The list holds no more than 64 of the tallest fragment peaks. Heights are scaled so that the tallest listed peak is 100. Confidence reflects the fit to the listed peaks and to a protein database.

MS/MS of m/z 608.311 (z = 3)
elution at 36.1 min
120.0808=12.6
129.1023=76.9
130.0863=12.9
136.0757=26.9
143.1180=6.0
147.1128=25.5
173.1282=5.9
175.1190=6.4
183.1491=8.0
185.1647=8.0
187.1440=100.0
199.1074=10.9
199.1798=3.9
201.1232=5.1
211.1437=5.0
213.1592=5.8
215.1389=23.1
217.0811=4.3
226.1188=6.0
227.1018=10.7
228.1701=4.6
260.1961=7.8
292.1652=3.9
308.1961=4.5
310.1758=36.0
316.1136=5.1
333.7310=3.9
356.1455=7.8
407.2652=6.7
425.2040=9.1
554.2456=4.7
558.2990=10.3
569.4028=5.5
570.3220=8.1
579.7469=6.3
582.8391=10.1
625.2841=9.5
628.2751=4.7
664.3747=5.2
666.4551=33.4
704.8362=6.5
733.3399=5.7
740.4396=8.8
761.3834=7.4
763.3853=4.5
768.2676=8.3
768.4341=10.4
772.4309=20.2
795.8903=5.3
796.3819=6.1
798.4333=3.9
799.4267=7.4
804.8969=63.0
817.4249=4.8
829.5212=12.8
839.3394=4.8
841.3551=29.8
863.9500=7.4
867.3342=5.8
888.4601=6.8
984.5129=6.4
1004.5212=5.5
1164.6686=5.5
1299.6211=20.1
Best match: TLSLSRNPISEAEDYK (almost certain, 99%)
Modified residues: none
Bonds covered: 10 of 15
Residues whose order the peaks leave open: T1-L2, S5-N7, P8-I9, S10-E11
Marked peaks:
187.1440  a2
129.1023  y1-H2O
804.8969  y14++
310.1758  y2
841.3551  y7
136.0757  immonium Y
147.1128  y1
215.1389  b2
772.4309  b7
130.0863  y1-NH3
625.2841  y5
425.2040  y3
183.1491  internal PI-CO
761.3834  y13++
704.8362  y12++
796.3819  y14-NH3++
173.1282  internal LS-CO
795.8903  y14-H2O++
201.1232  internal LS
316.1136  internal AED
211.1437  internal PI
554.2456  y4
217.0811  internal SE
292.1652  y2-H2O

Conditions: Conditions of this sample: run type: standard. Ion dissociation was performed by HCD. The peptides are synthetic standards.